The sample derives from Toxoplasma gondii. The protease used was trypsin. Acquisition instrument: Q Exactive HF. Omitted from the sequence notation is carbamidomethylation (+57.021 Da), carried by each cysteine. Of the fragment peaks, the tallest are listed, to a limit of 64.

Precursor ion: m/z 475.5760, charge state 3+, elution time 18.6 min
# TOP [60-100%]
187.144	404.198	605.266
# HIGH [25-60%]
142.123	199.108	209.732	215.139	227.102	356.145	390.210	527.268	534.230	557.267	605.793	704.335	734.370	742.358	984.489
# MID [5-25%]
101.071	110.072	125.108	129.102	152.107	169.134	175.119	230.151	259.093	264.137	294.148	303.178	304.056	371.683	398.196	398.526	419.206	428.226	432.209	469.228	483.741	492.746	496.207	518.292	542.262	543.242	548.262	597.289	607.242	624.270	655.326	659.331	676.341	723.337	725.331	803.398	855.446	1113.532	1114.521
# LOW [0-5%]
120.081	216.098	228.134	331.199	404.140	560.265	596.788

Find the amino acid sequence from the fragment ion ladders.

The precursor sits at m/z 475.5760 with charge 3+, so the neutral mass is 1423.706 Da.

Reading from the C-terminal end, the y series starts at water plus a proton (19.018):
y1 175.119: +156.101 = R
y2 303.178: +128.059 = Q
y3 390.210: +87.032 = S
y4 527.268: +137.058 = H
y5 655.326: +128.058 = Q
y6 742.358: +87.032 = S
y7 855.446: +113.088 = L/I
y8 984.489: +129.043 = E
y9 1113.532: +129.043 = E
Difference between MH+ and the last y ion: 311.18 = unidentified residues

What the steps support is {311.18}EELSQHSQR; they leave the rest open. L is written for L/I.

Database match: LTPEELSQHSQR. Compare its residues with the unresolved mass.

LTP accounts for the 311.18 gap (calc. 311.185).
Total: 1423.706 Da calculated, 1423.706 Da from the precursor.

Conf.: confident
What each peak is:
| m/z | ion |
|---|---|
| 175.119 | y1 |
| 303.178 | y2 |
| 390.210 | y3 |
| 527.268 | y4 |
| 264.137 | y4(2+) |
| 655.326 | y5 |
| 742.358 | y6 |
| 371.683 | y6(2+) |
| 855.446 | y7 |
| 428.226 | y7(2+) |
| 984.489 | y8 |
| 492.746 | y8(2+) |
| 1113.532 | y9 |
| 557.267 | y9(2+) |
| 605.793 | y10(2+) |
| 404.198 | y10(3+) |
| 215.139 | b2 |
| 725.331 | y6-17 |
| 483.741 | y8-18(2+) |
| 548.262 | y9-18(2+) |
| 596.788 | y10-18(2+) |
| 597.289 | y10-17(2+) |
| 187.144 | a2 |
| 199.108 | TP internal |
| 216.098 | SQ internal |
| 227.102 | PE internal |
| 259.093 | EE internal |
| 356.145 | PEE internal |
| 469.228 | PEEL internal |
| 101.071 | immonium Q |
| 110.072 | immonium H |
Another precursor seems to contribute: RFDDAVVQSDM(ox)K/3 at m/z 476.23, with y2 294.148, b3 419.206, y4 496.207, b4 534.230, b5 605.266, y5 624.270, b6 704.335, y6 723.337